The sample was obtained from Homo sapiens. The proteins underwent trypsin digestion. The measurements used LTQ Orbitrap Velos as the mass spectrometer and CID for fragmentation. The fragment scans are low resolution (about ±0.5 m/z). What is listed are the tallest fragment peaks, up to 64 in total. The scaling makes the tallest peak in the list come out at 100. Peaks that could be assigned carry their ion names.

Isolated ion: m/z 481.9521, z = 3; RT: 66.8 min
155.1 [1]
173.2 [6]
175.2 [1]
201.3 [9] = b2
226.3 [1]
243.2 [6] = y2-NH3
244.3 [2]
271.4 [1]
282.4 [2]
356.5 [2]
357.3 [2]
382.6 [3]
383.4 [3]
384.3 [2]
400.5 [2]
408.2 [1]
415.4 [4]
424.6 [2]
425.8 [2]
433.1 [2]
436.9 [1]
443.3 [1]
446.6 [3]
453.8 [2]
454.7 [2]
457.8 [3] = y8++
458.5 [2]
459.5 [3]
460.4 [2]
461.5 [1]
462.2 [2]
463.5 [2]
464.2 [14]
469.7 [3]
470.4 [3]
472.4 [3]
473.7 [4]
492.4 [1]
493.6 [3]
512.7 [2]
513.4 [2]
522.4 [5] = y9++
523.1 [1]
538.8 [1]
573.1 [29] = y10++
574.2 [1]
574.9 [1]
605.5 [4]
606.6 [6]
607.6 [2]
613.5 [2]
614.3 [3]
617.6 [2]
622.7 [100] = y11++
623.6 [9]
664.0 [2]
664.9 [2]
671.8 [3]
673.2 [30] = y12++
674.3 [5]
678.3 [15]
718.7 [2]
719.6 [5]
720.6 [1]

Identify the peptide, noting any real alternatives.
VTVTEDKINALIK (confident, 99%)

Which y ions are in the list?
y8, y9, y10, y11 and y12.

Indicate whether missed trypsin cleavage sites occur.
The chain stayed uncut after K7, which makes 1.